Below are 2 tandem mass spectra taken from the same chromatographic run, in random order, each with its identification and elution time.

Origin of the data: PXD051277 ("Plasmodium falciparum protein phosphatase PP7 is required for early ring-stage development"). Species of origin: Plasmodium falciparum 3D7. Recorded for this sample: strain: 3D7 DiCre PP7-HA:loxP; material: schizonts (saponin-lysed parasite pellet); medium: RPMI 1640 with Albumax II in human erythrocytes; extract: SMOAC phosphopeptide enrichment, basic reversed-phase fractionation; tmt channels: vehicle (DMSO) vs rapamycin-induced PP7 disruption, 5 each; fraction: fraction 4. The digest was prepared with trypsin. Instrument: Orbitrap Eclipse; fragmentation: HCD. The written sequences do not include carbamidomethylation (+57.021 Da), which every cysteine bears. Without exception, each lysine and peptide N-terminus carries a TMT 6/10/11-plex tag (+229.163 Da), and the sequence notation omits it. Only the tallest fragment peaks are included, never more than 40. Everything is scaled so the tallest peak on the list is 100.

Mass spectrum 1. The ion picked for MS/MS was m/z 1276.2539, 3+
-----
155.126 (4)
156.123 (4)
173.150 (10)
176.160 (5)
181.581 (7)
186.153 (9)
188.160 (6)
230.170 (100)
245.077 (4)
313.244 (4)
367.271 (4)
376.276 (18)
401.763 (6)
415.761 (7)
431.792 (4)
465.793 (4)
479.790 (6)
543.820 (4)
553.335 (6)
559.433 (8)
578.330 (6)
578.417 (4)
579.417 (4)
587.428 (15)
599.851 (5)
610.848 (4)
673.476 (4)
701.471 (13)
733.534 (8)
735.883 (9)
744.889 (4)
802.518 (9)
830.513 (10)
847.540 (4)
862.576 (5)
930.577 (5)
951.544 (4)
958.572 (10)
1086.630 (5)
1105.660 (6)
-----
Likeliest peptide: KNEQQS(ph)AEDEEEYDEEDDNEEKK
P(correct): 95%
Ions assigned: 230.170 (cleaved tag), 245.077 (internal ED), 367.271 (y2++), 376.276 (y1+), 415.761 (b3++), 431.792 (y3++), 479.790 (b4++), 543.820 (b5++), 553.335 (y5++), 559.433 (a1+), 578.330 (b6-H3PO4++), 587.428 (b1+), 610.848 (y6++), 673.476 (a2+), 701.471 (b2+), 733.534 (y2+), 735.883 (b9-H3PO4++), 802.518 (a3+), 830.513 (b3+), 862.576 (y3+), 930.577 (a4+), 958.572 (b4+), 1086.630 (b5+), 1105.660 (y5+)
Elution time: 54.3 minutes

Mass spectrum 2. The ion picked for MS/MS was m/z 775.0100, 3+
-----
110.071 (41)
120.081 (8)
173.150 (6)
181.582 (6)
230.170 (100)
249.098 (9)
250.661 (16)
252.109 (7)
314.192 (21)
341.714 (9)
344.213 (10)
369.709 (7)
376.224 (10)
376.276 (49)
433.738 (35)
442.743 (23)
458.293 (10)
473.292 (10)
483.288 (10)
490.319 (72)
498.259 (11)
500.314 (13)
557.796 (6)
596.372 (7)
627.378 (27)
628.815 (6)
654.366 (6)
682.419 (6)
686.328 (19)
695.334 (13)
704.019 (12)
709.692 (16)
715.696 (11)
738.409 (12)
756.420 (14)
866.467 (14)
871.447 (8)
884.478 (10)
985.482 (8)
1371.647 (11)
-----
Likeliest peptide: NRIS(ph)S(ph)DEFNDEHNK
P(correct): 99%
Ions assigned: 110.071 (Imm-H), 120.081 (Imm-F), 230.170 (cleaved tag), 250.661 (b2++), 252.109 (internal HN), 314.192 (y3++), 341.714 (b4-H3PO4++), 344.213 (b1+), 369.709 (y4-H2O++), 376.276 (y1+), 473.292 (y2-NH3+), 483.288 (b2-NH3+), 490.319 (y2+), 500.314 (b2+), 596.372 (b3-NH3+), 627.378 (y3+), 682.419 (b4-H3PO4+), 738.409 (y4-H2O+), 756.420 (y4+), 871.447 (y5+), 985.482 (y6+)
Elution time: 45.5 minutes